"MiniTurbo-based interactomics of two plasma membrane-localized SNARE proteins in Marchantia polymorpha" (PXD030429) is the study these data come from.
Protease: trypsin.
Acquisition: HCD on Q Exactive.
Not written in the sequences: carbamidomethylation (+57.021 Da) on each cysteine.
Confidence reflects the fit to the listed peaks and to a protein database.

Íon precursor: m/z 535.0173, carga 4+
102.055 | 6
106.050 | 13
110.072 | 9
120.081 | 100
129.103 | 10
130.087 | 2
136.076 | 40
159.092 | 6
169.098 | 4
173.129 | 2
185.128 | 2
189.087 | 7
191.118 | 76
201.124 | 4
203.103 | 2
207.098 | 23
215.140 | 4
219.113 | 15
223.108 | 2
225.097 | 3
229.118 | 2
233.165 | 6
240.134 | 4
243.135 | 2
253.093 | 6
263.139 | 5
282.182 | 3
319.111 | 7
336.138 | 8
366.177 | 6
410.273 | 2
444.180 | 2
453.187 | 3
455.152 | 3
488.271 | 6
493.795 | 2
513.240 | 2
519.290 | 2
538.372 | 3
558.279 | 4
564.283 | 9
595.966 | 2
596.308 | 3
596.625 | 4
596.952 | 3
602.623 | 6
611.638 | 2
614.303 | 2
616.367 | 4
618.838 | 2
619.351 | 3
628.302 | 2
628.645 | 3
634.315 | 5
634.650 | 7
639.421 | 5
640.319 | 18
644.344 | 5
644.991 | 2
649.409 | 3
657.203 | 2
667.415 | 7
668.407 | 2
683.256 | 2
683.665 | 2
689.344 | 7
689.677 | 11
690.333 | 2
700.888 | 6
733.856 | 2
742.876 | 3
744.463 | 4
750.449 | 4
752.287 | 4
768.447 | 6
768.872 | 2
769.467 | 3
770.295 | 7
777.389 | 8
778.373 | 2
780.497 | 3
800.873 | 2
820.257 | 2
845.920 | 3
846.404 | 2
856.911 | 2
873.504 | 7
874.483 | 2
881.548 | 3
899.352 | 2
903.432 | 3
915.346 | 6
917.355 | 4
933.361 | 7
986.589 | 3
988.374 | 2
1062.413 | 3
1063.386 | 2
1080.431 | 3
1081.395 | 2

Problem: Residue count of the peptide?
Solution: The peptide is 19 residues long.

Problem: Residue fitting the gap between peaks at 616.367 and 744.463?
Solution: The distance between the peaks is 128.096, which fits the residue mass of lysine (K), 128.095.

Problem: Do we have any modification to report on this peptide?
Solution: No, none to report.

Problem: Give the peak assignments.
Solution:
102.055 imm E
106.050 y1
110.072 imm H
120.081 imm F
136.076 imm Y
169.098 PA internal
185.128 AL internal
189.087 y2-H2O
191.118 a2
201.124 LD-CO internal
207.098 y2
215.140 LT internal
219.113 b2
225.097 HS internal
229.118 LD internal
243.135 IE internal
253.093 DH internal
282.182 PAL internal
366.177 LDH internal
410.273 KPAL internal
455.152 DHSD internal
488.271 y5
493.795 y9^2
564.283 y15^3
602.623 y16^3
616.367 y6
640.319 y17^3
689.344 y18^3
689.677 y18^3 isotope
744.463 y7
768.872 y14-NH3^2
777.389 y14^2
845.920 y15^2
873.504 y8
903.432 y16^2
986.589 y9

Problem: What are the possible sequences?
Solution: AFLDHSDDSYIEKKPALTS (99%)

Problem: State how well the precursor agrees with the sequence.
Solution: The theoretical value, m/z 535.0167, yields a relative error of +1.2 ppm.

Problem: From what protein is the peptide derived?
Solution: Chloride channel protein (Mp_3g25240, A0AAF6B4L8), residues 676 to 694 (not unique: other genes encoding it, 1).